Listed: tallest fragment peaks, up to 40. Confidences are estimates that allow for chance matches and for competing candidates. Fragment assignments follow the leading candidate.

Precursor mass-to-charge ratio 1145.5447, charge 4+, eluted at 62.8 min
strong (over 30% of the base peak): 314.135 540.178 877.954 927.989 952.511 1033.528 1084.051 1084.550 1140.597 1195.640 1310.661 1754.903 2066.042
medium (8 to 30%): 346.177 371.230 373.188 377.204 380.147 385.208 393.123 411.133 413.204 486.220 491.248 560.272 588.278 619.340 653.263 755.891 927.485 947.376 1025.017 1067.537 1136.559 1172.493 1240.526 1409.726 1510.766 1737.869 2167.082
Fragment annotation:
1754.903 y15
1033.528 y18²⁺
877.954 y15²⁺
1084.550 y19²⁺ 13C
952.511 y8
2066.042 y18
927.989 y16²⁺ 13C
1084.051 y19²⁺
1310.661 y11
1195.640 y10
1140.597 y20²⁺
314.135 internal TPD
540.178 internal C[+57.0215]SYE
927.485 y16²⁺
491.248 y4
947.376 b9
1172.493 b11
1067.537 y9
380.147 internal SYE
413.204 internal TPDV
619.340 y5
1136.559 y29³⁺
588.278 internal PQFSQ
1510.766 y13
560.272 internal PFTVD
411.133 internal C[+57.0215]SY
377.204 y3
1737.869 y15-NH3
346.177 internal PFT
1025.017 y18-NH3²⁺
373.188 internal PQF
393.123 internal C[+57.0215]SY-H2O
755.891 y13²⁺
2167.082 y19
1409.726 y12
Proposed peptide: VEAVDADC[+57.0215]SPQFSQIC[+57.0215]SYEIITPDVPFTVDKDGYIKNTEK [90%]
Precursor mass error: +0.8 ppm
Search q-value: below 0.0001
Protein match: Calsyntenin-1 (CLSTN1, O94985)
Species: Homo sapiens
Stretches of unproven order: V1-S9, P10-Q11, F12-I20, P23-D24, P26-F27, G33-I35, T38-K40

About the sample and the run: Source species: Homo sapiens. The sample: strain: MDA-MB-231; material: conditioned medium (secretome); health: breast cancer; time: 48 h conditioning. The protein sample was treated with trypsin for digestion. The mass spectrometer was Q Exactive HF.